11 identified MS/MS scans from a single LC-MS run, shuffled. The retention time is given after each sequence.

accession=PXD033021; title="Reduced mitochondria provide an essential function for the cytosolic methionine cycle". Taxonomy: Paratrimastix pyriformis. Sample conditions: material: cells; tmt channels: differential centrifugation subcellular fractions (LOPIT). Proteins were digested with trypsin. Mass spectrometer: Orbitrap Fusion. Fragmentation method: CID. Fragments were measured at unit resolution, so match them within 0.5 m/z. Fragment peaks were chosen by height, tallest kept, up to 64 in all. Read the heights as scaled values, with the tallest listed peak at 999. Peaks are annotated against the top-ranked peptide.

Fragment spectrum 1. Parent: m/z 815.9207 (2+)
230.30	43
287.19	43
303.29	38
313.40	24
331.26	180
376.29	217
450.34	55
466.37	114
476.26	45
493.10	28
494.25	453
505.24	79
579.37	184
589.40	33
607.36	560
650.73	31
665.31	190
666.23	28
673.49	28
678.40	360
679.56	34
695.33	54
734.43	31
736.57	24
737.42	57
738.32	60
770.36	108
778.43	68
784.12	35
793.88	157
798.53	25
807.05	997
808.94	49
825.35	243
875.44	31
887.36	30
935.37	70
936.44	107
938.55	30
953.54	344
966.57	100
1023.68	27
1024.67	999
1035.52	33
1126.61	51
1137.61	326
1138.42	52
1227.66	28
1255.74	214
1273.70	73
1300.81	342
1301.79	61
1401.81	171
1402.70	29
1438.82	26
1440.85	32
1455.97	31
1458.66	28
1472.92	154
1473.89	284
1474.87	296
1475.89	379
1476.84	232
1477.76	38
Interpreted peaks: 1024.67: y6+ | 807.05: precursor-H2O++ | 607.36: b3+ | 494.25: b2+ | 678.40: b4+ | 953.54: y5+ | 1300.81: y8+ | 1137.61: y7+ | 825.35: y4+ | 376.29: y1+ | 1255.74: b8+ | 665.31: y3+ | 579.37: a3+ | 331.26: b1+ | 466.37: a2+ | 936.44: y5-NH3+ | 966.57: b6+ | 505.24: y2+ | 935.37: y5-H2O+ | 778.43: a5+ | 1301.79: y8+ isotope | 1138.42: y7+ isotope | 1126.61: b7+ | 476.26: b2-H2O+ | 303.29: a1+ | 679.56: b4+ isotope | 589.40: b3-H2O+ | 938.55: a6+ | 1227.66: a8+ | 666.23: y3+ isotope
Putative peptide: (+229.16)-TYIAQC(+57.02)C(+57.02)EK(+229.16) [0.99]
Eluted at 66.5 min

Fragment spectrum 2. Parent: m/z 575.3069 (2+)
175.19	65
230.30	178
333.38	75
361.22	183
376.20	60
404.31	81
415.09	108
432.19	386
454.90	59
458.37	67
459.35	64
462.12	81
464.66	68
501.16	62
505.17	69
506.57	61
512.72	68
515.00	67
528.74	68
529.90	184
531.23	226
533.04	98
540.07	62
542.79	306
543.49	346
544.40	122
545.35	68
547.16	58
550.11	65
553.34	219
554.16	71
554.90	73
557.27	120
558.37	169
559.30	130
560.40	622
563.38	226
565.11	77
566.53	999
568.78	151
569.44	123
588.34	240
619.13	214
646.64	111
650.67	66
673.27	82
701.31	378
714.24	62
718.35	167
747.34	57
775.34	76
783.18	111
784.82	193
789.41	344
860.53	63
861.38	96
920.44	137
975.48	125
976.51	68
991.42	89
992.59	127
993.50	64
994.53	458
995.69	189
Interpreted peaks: 566.53: precursor-H2O++ | 432.19: b2+ | 701.31: b5+ | 789.41: y7+ | 588.34: b4+ | 531.23: b3+ | 361.22: b1+ | 718.35: y6+ | 975.48: b7+ | 861.38: b6+ | 404.31: a2+ | 976.51: b7+ isotope | 175.19: y1+
Putative peptide: (+229.16)-MAVGIC(+57.02)NR [0.99]
Eluted at 66.7 min

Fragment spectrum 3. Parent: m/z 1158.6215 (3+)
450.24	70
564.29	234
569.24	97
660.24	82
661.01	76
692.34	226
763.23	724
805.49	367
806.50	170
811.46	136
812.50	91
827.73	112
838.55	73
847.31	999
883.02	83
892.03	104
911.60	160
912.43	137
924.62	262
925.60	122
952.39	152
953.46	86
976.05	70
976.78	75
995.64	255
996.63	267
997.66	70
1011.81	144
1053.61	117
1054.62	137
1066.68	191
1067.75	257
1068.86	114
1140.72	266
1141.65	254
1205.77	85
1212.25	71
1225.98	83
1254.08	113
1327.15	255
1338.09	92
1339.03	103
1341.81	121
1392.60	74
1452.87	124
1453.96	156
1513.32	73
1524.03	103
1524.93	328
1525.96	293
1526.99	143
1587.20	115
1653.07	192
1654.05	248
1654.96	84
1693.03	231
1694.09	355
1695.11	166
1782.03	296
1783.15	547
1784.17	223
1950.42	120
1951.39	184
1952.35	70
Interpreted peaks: 847.31: y15++ | 763.23: y13++ | 805.49: y6+ | 1524.93: y13+ | 1782.03: b15+ | 1525.96: y13+ isotope | 1140.72: y9+ | 924.62: b6+ | 1067.75: b19++ | 995.64: b7+ | 564.29: y4+ | 1693.03: y15+ | 692.34: y5+ | 1653.07: b14+ | 1066.68: b8+ | 806.50: y6+ isotope | 911.60: y16++ | 952.39: y7+ | 1011.81: y18++ | 811.46: b5+ | 1452.87: b12+ | 925.60: b6+ isotope | 1053.61: y8+ | 1524.03: b13+ | 1338.09: b11+ | 812.50: b5+ isotope | 953.46: y7+ isotope | 450.24: y3+ | 976.05: y17++
Putative peptide: (+229.16)-LLLNQIAAGTLDAEEPAPSSLSTFLQNFQR [0.99]
Eluted at 182.7 min

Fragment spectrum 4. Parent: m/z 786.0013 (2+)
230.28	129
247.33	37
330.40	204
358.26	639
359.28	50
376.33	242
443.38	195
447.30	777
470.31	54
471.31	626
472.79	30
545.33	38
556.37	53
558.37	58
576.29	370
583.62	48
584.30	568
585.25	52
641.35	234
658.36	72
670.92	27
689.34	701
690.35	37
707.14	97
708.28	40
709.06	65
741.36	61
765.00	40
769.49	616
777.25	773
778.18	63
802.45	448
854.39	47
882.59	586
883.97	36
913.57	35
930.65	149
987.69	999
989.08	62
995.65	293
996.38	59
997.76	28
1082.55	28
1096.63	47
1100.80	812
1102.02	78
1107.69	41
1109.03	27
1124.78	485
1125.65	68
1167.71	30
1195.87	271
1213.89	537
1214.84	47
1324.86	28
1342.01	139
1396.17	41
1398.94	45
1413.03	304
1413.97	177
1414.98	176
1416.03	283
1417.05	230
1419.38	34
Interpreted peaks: 987.69: y7+ | 1100.80: y8+ | 447.30: y2+ | 777.25: precursor-H2O++ | 689.34: y4+ | 358.26: b1+ | 471.31: b2+ | 769.49: b5+ | 882.59: b6+ | 584.30: b3+ | 1213.89: y9+ | 1124.78: b8+ | 802.45: y5+ | 576.29: y3+ | 995.65: b7+ | 1195.87: b9+ or y9-H2O+ | 376.33: y1+ | 641.35: b4+ | 330.40: a1+ | 443.38: a2+ | 930.65: y6+ | 1125.65: b8+ isotope | 558.37: y3-H2O+ | 556.37: a3+ | 585.25: b3+ isotope | 1214.84: y9+ isotope | 1096.63: a8+ | 1107.69: b8-NH3+ | 690.35: y4+ isotope | 913.57: y6-NH3+ | 1167.71: a9+ | 1082.55: y8-H2O+
Putative peptide: (+229.16)-QILGQILEAK(+229.16) [0.99]
Eluted at 123.7 min

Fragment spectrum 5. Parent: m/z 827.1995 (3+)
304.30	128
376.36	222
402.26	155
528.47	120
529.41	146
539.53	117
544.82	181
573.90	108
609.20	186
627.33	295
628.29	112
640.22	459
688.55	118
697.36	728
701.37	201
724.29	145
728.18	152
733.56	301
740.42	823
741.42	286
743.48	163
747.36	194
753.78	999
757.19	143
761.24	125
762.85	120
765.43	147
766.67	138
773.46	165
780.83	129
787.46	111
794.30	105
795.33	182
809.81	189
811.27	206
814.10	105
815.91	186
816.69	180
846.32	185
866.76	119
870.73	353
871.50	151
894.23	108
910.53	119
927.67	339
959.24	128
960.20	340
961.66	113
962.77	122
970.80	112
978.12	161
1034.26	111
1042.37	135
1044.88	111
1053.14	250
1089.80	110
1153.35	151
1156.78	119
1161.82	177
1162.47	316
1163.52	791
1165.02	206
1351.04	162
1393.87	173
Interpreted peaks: 740.42: b5+ | 640.22: b10++ | 870.73: y11++ | 733.56: y2+ | 627.33: b4+ | 741.42: b5+ isotope | 1053.14: b15++ | 376.36: y1+ | 701.37: y8++ | 544.82: y5++ | 765.43: y9++ | 761.24: b12++ | 528.47: b3+ | 628.29: b4+ isotope
Putative peptide: (+229.16)-LANVIPLEQAIELLK(+229.16)K(+229.16) [0.99]
Eluted at 164.2 min

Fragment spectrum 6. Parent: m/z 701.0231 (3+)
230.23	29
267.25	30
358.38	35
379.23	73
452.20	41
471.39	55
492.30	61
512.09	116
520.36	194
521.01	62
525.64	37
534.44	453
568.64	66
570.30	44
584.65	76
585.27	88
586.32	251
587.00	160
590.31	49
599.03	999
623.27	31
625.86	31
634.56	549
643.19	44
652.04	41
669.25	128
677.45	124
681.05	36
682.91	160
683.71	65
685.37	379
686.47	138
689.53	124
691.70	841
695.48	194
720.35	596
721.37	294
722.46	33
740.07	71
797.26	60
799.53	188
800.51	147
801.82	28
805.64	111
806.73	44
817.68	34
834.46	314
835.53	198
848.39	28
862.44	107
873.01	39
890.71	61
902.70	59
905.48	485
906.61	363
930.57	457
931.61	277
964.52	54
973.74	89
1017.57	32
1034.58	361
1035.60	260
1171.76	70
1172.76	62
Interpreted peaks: 599.03: b8++ | 691.70: b10++ | 720.35: y6+ | 634.56: b9++ | 905.48: y8+ | 930.57: b6+ | 534.44: b7++ | 685.37: b4+ | 1034.58: y9+ | 834.46: y7+ | 721.37: y6+ isotope | 931.61: b6+ isotope | 1035.60: y9+ isotope | 586.32: y10++ | 835.53: y7+ isotope | 695.48: precursor-H2O+++ | 799.53: b5+ | 686.47: b4+ isotope | 805.64: b12++ | 379.23: y3+ | 740.07: b11++ | 1171.76: y10+ | 1172.76: y10+ isotope | 492.30: y4+ | 890.71: b14++ | 471.39: b2+ | 570.30: b3+ | 652.04: y11++ | 358.38: b1+ | 623.27: y5+
Putative peptide: (+229.16)-QLVDNMHEANPMLGFR [0.99]
Eluted at 103.6 min

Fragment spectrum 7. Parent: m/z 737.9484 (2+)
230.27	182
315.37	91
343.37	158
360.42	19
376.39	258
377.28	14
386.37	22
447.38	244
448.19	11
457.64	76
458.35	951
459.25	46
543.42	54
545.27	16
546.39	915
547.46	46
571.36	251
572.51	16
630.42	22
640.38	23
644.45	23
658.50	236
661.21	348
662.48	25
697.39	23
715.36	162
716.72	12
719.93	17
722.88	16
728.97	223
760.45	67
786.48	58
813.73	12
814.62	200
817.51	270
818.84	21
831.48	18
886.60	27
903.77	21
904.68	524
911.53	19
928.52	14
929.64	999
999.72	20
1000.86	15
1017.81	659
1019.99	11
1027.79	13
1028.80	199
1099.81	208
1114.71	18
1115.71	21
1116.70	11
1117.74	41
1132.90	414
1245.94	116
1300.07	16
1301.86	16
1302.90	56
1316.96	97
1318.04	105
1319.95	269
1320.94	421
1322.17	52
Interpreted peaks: 929.64: b7+ | 458.35: b2+ | 546.39: y3+ | 1017.81: y8+ | 904.68: y7+ | 1132.90: y9+ | 661.21: y4+ | 817.51: y6+ | 376.39: y1+ | 571.36: b3+ | 447.38: y2+ | 658.50: b4+ | 728.97: precursor-H2O++ | 1099.81: b9+ | 814.62: b6+ | 1028.80: b8+ | 715.36: b5+ | 343.37: b1+ | 315.37: a1+ | 760.45: y5+ | 786.48: a6+ | 543.42: a3+ | 547.46: y3+ isotope | 459.25: b2+ isotope | 886.60: y7-H2O+ | 640.38: b4-H2O+ | 697.39: b5-H2O+ | 644.45: y4-NH3+ | 630.42: a4+ | 1115.71: y9-NH3+ | 572.51: b3+ isotope | 377.28: y1+ isotope | 448.19: y2+ isotope | 1116.70: y9-NH3+ isotope
Putative peptide: (+229.16)-IDISGVDVAK(+229.16) [0.99]
Eluted at 108.2 min

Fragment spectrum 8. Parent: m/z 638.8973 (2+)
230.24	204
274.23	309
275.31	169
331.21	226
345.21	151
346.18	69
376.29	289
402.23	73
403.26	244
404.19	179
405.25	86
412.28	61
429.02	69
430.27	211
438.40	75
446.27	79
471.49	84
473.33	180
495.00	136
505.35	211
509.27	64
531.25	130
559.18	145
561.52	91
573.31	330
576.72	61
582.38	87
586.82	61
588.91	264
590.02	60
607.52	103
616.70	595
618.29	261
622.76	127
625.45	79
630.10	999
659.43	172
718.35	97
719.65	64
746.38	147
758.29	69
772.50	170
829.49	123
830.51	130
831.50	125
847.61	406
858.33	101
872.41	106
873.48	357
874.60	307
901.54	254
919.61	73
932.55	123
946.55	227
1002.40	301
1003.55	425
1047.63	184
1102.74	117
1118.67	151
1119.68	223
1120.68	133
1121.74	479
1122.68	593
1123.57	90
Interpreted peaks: 630.10: precursor-H2O++ | 847.61: y5+ | 376.29: y1+ | 618.29: y3+ | 901.54: b6+ | 946.55: y6+ | 331.21: b1+ | 430.27: b2+ | 505.35: y2+ | 659.43: b4+ | 772.50: b5+ | 746.38: y4+ | 830.51: y5-NH3+ | 531.25: b3+ | 829.49: y5-H2O+ | 402.23: a2+ | 412.28: b2-H2O+
Putative peptide: (+229.16)-TVTQLEK(+229.16) [0.99]
Eluted at 70.5 min

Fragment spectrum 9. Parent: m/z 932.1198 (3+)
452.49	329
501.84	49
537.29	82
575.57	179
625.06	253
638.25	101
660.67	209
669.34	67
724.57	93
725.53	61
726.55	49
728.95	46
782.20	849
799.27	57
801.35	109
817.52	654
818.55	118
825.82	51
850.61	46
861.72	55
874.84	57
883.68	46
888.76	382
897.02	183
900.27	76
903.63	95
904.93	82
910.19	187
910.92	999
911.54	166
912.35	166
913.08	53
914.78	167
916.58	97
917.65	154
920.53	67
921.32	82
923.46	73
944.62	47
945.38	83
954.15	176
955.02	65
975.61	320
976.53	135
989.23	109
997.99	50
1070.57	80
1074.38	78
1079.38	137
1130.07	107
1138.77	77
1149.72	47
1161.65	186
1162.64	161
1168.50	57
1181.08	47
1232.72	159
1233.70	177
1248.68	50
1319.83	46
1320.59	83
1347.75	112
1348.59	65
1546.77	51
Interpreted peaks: 910.92: b14++ | 782.20: b12++ | 817.52: b13++ | 888.76: y7+ or y15-NH3++ | 452.49: b6++ | 975.61: y8+ | 625.06: b9++ | 660.67: b10++ | 1161.65: y9+ | 897.02: y15++ | 575.57: b8++ | 954.15: b15++ | 1162.64: y9+ isotope | 1232.72: y10+ | 1079.38: b17++ | 976.53: y8+ isotope | 1347.75: y11+ | 903.63: b6+ | 724.57: b11++ | 945.38: b15-H2O++ | 537.29: y4+ | 1348.59: y11+ isotope | 1546.77: y13+ | 501.84: b7++ | 1149.72: b8+ | 1319.83: b10+
Putative peptide: (+229.16)-RPGFTDVFVAQDAWSSYTTM(+15.99)NR [0.99]
Eluted at 118.9 min

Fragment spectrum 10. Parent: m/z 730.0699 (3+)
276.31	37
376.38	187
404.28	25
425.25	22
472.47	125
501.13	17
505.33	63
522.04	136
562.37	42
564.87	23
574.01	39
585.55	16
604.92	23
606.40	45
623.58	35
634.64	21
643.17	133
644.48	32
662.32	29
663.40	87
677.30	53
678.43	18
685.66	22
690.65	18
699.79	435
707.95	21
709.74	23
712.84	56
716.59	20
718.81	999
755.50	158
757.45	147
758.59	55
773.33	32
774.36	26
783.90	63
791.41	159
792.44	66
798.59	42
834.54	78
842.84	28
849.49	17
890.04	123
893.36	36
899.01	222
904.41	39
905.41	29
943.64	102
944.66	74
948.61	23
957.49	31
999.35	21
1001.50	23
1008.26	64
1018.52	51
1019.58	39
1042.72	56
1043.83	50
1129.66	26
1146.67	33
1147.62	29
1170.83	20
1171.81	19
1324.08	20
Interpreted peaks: 699.79: b10++ | 791.41: y7+ | 757.45: b5+ | 522.04: b7++ | 643.17: b9++ | 472.47: b6++ | 943.64: b6+ | 944.66: b6+ isotope | 792.44: y7+ isotope | 505.33: y4+ | 1042.72: b7+ | 758.59: b5+ isotope | 677.30: y6+ | 1018.52: y9+ | 562.37: y5+ | 1019.58: y9+ isotope | 574.01: y10++ | 904.41: y8+ | 276.31: y2+ | 623.58: y11++ | 1146.67: y10+ | 644.48: b4+ | 1147.62: y10+ isotope | 404.28: y3+ | 1001.50: y9-NH3+ | 716.59: y12++ | 1170.83: b8+ | 678.43: y6+ isotope
Putative peptide: (+229.16)-VTTLLWVQNINDGTQTR [0.99]
Eluted at 132.1 min

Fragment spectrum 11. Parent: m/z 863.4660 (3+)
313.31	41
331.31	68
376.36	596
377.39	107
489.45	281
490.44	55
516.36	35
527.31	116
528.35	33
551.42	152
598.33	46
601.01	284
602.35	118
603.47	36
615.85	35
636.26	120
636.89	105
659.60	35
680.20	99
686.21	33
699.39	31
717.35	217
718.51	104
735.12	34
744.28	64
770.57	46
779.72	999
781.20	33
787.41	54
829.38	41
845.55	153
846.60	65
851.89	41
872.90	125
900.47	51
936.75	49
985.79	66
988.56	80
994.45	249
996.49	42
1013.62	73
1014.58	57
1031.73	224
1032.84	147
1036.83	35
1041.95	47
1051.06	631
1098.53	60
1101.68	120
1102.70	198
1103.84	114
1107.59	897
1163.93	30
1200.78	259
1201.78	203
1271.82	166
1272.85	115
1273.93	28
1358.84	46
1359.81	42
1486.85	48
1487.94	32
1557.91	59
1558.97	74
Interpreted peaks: 779.72: b13++ | 376.36: y1+ | 601.01: b9++ | 489.45: y2+ | 1200.78: b9+ | 994.45: b16++ | 1031.73: y6+ or y16++ | 717.35: y4+ | 1201.78: b9+ isotope | 1102.70: y7+ | 1271.82: b10+ | 845.55: y5+ | 551.42: b8++ | 872.90: b14++ | 1101.68: b8+ | 636.26: b10++ | 602.35: y3+ | 527.31: b3+ | 1272.85: b10+ isotope | 1103.84: y7+ isotope | 377.39: y1+ isotope | 718.51: y4+ isotope | 680.20: b11++ | 988.56: b7+ | 1013.62: y6-H2O+ | 331.31: b1+ | 846.60: y5+ isotope | 1557.91: b13+ | 490.44: y2+ isotope | 936.75: b15++ | 1486.85: b12+ | 598.33: b4+ | 770.57: b13-H2O++ | 1358.84: b11+ | 1359.81: b11+ isotope | 603.47: y3+ isotope | 659.60: y9++ | 516.36: y6++ | 735.12: b12-H2O++ | 528.35: b3+ isotope
Putative peptide: (+229.16)-TPVAC(+57.02)DDLVASQAWQDLLK(+229.16) [0.99]
Eluted at 150.5 min